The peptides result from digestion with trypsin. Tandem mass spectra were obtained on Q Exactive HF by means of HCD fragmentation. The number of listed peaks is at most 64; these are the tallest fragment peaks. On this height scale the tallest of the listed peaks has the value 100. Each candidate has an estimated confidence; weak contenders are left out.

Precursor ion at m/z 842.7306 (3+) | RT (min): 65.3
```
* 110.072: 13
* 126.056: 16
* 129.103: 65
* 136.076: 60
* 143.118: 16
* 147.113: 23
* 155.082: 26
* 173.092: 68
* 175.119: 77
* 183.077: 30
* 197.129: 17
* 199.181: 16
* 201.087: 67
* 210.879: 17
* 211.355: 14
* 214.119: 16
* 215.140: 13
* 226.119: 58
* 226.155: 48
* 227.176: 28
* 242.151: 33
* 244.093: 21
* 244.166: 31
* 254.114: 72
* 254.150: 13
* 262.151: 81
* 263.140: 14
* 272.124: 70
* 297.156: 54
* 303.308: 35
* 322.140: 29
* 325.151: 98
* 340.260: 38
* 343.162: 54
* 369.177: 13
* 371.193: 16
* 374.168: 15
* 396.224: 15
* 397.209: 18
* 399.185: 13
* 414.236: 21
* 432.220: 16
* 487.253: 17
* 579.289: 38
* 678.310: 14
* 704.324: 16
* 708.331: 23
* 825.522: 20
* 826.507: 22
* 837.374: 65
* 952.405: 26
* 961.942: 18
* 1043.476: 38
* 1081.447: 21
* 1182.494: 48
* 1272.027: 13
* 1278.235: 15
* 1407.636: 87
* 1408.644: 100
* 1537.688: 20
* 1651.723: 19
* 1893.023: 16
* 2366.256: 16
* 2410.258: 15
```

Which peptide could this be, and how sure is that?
{"EAAAVYGTLNEPKTEDEEFQER": "99%"}

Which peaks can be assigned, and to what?
1408.64 (y11 isotope); 325.15 (b4-H2O); 1407.64 (y11); 175.12 (y1); 254.11 (b3-H2O); 272.12 (b3); 173.09 (a2); 201.09 (b2); 837.37 (y6); 136.08 (Y immonium); 343.16 (b4); 226.16 (internal PK); 1182.49 (y9); 579.29 (y4); 242.15 (internal AAV); 183.08 (b2-H2O); 322.14 (internal YGT); 952.41 (y7); 708.33 (y5); 1081.45 (y8); 244.09 (internal NE); 197.13 (internal TL-H2O); 214.12 (internal AAA); 704.32 (y11++); 432.22 (y3); 263.14 (internal VY); 215.14 (internal TL)

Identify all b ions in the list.
b2, b3 and b4.

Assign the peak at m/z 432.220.
The peak at m/z 432.220 is assigned to y3, which represents the last 3 residues (QER), charge 1+.

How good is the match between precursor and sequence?
Referenced to the computed m/z of 842.7259, the error is +5.6 ppm.

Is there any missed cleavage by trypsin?
Missed sites: 1, after K13.